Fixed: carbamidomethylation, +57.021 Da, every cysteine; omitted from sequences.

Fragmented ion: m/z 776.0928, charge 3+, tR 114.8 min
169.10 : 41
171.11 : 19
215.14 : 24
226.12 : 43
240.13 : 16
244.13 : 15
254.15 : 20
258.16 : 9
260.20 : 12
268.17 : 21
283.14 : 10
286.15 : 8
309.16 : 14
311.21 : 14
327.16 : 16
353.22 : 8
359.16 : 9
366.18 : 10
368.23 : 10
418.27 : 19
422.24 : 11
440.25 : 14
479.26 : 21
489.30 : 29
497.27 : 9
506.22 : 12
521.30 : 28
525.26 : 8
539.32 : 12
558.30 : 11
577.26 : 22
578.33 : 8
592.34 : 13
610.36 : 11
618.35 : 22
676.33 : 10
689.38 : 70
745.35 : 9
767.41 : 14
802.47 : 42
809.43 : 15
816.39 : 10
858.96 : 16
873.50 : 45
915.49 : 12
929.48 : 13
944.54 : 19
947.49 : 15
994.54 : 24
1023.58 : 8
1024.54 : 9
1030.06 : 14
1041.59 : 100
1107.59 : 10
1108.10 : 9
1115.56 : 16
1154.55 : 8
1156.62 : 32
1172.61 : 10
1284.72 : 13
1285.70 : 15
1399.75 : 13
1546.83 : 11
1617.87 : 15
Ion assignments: {"260.20": "y_2", "418.27": "y_4", "489.30": "y_5", "618.35": "y_6", "689.38": "y_7", "802.47": "y_8", "873.50": "y_9", "944.54": "y_10", "1041.59": "y_11", "521.30": "y_11++", "1156.62": "y_12", "1284.72": "y_13", "1399.75": "y_14", "1546.83": "y_15", "1617.87": "y_16", "809.43": "y_16++", "858.96": "y_17++", "915.49": "y_18++", "994.54": "y_20++", "1030.06": "y_21++", "171.11": "b_2", "268.17": "b_3", "497.27": "b_6", "610.36": "b_7", "1285.70": "b_13", "1023.58": "y_11-H2O", "479.26": "b_6-H2O", "592.34": "b_7-H2O", "1024.54": "b_11-H2O", "169.10": "internal PA", "215.14": "internal TL", "226.12": "internal GPA", "240.13": "internal PAA", "244.13": "internal DK", "283.14": "internal GPAG", "327.16": "internal PAGT", "353.22": "internal PAAI", "359.16": "internal DKD", "440.25": "internal PAGTL", "506.22": "internal FDKD", "539.32": "internal PAGTLV"}
Call: LGPAGTLVAFDKDPAAIAEAGTIK (99%)
Modified residues: none
Elemental formula: C105H172N26O33
Intensity explained: 77%
Bond coverage: 19 of 23
From protein: Ribosomal RNA small subunit methyltransferase H (rsmH, Q1LIL8)
Organism: Cupriavidus metallidurans
Order not shown by the fragments: L1-G2, G5-T6, G21-T22, I23-K24

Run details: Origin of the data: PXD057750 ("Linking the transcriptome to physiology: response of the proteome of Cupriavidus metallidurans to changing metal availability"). Taxonomy: Cupriavidus metallidurans CH34. Sample conditions: medium: Tris-buffered mineral salt medium with sodium gluconate. The proteins had been digested by trypsin. Spectra from Orbitrap Exploris 480, fragmentation method HCD.